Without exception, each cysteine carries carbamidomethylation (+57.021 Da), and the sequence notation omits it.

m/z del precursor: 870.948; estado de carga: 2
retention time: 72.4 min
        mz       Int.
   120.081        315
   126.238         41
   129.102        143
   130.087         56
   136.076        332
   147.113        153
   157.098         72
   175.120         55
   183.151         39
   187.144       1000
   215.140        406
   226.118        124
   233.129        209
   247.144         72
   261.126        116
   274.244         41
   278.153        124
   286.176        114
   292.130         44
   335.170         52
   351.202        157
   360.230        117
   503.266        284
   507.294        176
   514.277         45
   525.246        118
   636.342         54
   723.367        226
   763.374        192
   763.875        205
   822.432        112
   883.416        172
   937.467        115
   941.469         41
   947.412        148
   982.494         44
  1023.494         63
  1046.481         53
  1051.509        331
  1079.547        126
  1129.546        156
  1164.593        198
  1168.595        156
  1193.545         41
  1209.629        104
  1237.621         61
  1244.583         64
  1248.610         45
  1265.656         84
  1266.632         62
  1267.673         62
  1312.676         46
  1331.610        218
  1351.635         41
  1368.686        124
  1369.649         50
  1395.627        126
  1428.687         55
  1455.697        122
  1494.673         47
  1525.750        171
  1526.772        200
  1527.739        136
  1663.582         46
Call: TLASGFLNDVSEGVGFK
Posterior probability: 99%
Could also be: none
Modifications: none
Share of listed intensity explained: 50%
Bond coverage: 12 of 16
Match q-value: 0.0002
Source protein: Probable chitinase 2 (Cht2, Q9W092)
Measured neutral mass: 1739.881 Da
Fragment ions:
m/z 147.11: y1
m/z 351.20: y3
m/z 507.29: y5
m/z 636.34: y6
m/z 723.37: y7
m/z 822.43: y8
m/z 937.47: y9
m/z 1051.51: y10
m/z 1164.59: y11
m/z 1368.69: y13
m/z 1455.70: y14
m/z 1526.77: y15
m/z 763.88: y15(2+)
m/z 215.14: b2
m/z 286.18: b3
m/z 129.10: y1-H2O
m/z 130.09: y1-NH3
m/z 1351.64: y13-NH3
m/z 187.14: a2
m/z 157.10: int. GV
m/z 292.13: int. SGF
m/z 120.08: imm(F)

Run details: The sample originates from Drosophila melanogaster. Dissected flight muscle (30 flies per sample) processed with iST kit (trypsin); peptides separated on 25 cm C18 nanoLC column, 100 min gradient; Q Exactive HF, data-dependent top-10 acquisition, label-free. The protease used was trypsin. How were the spectra acquired? On Q Exactive HF, using HCD.